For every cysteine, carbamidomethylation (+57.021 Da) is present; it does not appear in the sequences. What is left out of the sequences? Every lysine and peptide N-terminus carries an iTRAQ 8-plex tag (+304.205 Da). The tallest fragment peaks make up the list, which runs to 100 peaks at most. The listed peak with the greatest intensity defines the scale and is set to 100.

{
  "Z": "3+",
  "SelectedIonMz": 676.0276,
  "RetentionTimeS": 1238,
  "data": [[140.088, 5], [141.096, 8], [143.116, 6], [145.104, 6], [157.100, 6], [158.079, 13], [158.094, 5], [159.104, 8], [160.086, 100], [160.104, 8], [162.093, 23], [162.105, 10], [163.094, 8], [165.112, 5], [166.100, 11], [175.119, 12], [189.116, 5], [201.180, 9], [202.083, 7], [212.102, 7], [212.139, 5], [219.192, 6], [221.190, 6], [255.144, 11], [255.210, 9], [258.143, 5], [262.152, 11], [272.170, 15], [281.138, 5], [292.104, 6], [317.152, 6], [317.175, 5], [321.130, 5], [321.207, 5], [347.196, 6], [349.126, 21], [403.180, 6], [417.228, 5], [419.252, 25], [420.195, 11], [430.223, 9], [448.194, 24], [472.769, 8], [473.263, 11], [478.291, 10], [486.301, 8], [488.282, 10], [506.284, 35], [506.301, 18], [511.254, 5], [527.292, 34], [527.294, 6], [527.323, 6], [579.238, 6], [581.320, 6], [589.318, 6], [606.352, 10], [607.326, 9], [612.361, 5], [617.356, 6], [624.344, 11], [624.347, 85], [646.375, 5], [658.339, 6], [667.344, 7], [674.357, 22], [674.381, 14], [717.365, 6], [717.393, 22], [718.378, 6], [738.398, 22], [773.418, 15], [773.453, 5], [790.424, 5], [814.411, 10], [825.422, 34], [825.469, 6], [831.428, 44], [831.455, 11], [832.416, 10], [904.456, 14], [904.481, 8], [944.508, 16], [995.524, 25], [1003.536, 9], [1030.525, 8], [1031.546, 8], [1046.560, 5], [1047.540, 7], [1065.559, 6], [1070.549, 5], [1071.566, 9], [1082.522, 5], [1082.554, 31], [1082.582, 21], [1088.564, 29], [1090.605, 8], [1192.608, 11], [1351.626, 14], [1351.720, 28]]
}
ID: NSPNNISGISNPPGTPR (99%)
Mods: only the fixed ones | Formula: C78[13C]7H140N27[15N]O29 | Calculated monoisotopic mass: 2025.0546 Da | Bonds covered: 13 of 16 | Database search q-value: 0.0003 | Protein match: Single-stranded DNA-binding protein 3 (Ssbp3, Q9D032) | Residues: 346-362 | Species: Mus musculus | Stretches of unproven order: P3-N4, P13-T15
Annotated peaks:
624.347: y6+
831.428: b5+
506.284: b2+
825.422: y8+
1082.554: y11+
1088.564: b8+
419.252: b1+
995.524: y10+
738.398: y7+
717.393: b4+
944.508: b6+
272.170: y2+
175.119: y1+
255.144: y2-NH3+
814.411: b5-NH3+
488.282: b2-H2O+
478.291: a2+
607.326: y6-NH3+
1031.546: b7+
589.318: y12-H2O++
527.294: y5+
158.094: y1-NH3+
258.143: int ISG
1070.549: b8-H2O+

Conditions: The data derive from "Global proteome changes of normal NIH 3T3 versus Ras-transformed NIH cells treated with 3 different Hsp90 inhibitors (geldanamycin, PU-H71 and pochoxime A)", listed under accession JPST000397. Taxon: Mus musculus. Cell pellets after 24 h inhibitor or DMSO treatment; tryptic digestion, iTRAQ 8-plex labelling, peptide fractionation, LC-MS/MS on TripleTOF 5600, quantification with ProteinPilot. Sample conditions: material: cultured fibroblast cells; time: 24 h treatment; medium: DMEM with 10% fetal bovine serum; mixed in run: normal NIH-3T3 and Ras-transformed NIH-3T3 cells treated with vehicle (DMSO), geldanamycin, PU-H71 or pochoxime A. The digestion used trypsin. The measurements were made on TripleTOF 5600.